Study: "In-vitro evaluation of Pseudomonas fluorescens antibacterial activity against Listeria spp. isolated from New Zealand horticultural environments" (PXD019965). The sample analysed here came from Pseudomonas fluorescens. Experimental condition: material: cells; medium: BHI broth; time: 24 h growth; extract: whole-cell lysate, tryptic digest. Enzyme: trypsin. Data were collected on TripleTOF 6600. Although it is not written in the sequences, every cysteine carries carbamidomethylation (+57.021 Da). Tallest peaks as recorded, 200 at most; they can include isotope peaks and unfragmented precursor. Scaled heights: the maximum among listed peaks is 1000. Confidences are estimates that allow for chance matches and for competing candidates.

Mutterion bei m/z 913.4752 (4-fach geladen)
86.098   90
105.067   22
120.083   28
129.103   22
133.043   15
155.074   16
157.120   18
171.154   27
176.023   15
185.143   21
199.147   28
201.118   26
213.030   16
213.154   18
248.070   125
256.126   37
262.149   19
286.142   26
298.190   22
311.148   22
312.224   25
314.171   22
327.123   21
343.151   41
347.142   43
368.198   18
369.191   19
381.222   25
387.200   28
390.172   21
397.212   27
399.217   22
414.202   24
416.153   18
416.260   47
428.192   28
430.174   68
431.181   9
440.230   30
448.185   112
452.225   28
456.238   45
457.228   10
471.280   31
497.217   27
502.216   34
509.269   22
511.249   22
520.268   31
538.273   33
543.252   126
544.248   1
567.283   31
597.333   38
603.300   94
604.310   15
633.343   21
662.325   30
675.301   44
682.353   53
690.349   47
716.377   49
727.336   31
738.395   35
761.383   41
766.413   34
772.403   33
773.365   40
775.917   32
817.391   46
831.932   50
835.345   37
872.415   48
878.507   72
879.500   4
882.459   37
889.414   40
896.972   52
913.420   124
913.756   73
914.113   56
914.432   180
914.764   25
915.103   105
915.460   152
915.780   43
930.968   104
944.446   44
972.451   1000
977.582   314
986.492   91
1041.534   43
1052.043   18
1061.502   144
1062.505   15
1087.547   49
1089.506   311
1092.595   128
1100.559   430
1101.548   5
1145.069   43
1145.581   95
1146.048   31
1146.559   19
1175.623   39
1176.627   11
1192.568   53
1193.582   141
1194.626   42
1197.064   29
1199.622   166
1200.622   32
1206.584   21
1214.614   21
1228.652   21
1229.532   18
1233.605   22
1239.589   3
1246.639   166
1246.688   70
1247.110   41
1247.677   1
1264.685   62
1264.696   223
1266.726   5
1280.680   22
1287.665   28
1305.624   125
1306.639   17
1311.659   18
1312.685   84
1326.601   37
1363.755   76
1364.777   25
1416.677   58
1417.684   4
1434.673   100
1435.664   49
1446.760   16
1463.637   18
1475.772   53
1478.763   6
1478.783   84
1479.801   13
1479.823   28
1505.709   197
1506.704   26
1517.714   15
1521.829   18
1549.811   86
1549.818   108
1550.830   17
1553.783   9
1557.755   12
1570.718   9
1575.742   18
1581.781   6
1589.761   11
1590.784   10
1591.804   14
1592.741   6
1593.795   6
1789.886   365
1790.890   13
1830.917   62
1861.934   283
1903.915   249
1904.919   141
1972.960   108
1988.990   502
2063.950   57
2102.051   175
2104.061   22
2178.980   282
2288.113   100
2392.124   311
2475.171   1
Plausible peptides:
#1 VVIVTAHSAVDTAVDAIQAGAADYLVKPCSPDQLR (0.99)
Modified residues: only the fixed ones
Theoretical neutral mass: 3649.8774 Da
Precursor error: -1.6 ppm
Explained intensity: 39%
Bond coverage: 20 of 34
Measured neutral mass: 3649.872 Da
Residues whose order the peaks leave open: V4-A9, G20-A22, P28-D32, Q33-R35
Peak labels:
ion	m/z
immonium L/I	86.098
immonium C(cam)	133.043
b2	199.147
int(CS)	248.070
b3	312.224
y3	416.260
b12^2+	597.333
y12^2+	738.395
b16-18^2+	766.413
b9	878.507
y17^2+	930.968
y8	972.451
b10	977.582
y18-17^2+	986.492
b11	1092.595
y9	1100.559
b12-18	1175.623
b12-18 isotope	1176.627
y10	1199.622
y10 isotope	1200.622
b13-18	1246.688
b13	1264.685
y11	1312.685
b14	1363.755
y12	1475.772
b15	1478.783
a16	1521.829
b16	1549.818
b16 isotope	1550.830
y13	1590.784
y16	1789.886
y16 isotope	1790.890
y18	1988.990
y19	2102.051
y21	2288.113